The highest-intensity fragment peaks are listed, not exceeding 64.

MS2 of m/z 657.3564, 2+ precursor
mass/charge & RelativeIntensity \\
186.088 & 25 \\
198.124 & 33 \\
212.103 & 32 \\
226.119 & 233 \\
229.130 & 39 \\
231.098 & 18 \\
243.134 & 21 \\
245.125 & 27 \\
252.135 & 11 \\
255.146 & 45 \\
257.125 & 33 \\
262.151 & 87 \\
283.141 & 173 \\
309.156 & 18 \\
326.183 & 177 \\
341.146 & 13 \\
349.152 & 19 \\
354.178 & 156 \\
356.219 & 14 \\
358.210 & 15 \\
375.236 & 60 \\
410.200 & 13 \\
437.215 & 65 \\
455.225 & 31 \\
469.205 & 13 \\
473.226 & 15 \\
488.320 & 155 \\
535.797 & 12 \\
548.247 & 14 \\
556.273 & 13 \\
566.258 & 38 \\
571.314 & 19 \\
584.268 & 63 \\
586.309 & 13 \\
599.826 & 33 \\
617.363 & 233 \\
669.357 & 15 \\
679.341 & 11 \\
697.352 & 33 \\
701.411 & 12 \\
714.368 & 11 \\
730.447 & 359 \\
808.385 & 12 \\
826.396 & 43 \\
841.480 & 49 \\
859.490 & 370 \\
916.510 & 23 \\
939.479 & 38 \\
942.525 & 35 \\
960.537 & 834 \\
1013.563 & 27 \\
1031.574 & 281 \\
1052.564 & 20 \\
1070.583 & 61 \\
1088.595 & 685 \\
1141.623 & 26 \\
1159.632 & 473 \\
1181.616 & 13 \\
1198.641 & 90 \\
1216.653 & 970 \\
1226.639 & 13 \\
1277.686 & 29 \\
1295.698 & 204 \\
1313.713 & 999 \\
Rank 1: PGAGATEIELISR
Confidence in the match: almost certain, 99%
PTMs: none
Elemental formula: C56H96N16O20
Calculated mass: 1312.6987 Da
Mass error: -0.3 ppm
Cleavages seen: 11 of 12
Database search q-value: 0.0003
Protein: T-complex protein 1 subunit theta (CCT8, P47079)
Residues whose order the peaks leave open: S12-R13
Marked peaks:
186.088 → internal GAG
198.124 → a3
226.119 → b3
231.098 → internal TE
243.134 → internal EI
245.125 → y2-17
255.146 → a4
257.125 → internal GAGA
262.151 → y2
283.141 → b4
326.183 → a5
354.178 → b5
356.219 → internal IEL
358.210 → y3-17
375.236 → y3
437.215 → b6-18
455.225 → b6
473.226 → internal TEIE
488.320 → y4
535.797 → y10-18^2
556.273 → a7
566.258 → b7-18
571.314 → y11-18^2
584.268 → b7
599.826 → y12-18^2
617.363 → y5
669.357 → a8
679.341 → b8-18
697.352 → b8
730.447 → y6
808.385 → b9-18
826.396 → b9
841.480 → y7-18
859.490 → y7
939.479 → b10
942.525 → y8-18
960.537 → y8
1013.563 → y9-18
1031.574 → y9
1052.564 → b11
1070.583 → y10-18
1088.595 → y10
1141.623 → y11-18
1159.632 → y11
1198.641 → y12-18
1216.653 → y12
1313.713 → p

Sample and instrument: Species of origin: Saccharomyces cerevisiae. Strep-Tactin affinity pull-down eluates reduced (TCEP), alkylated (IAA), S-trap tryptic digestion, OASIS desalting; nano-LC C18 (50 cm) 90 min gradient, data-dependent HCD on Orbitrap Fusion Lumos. The sample: material: affinity pull-down eluate. Proteolysis was carried out with trypsin. What were the spectra measured on? Orbitrap Fusion Lumos. Peaks come from MaxQuant's processed lists, in which most multiply charged fragments are given as 1+.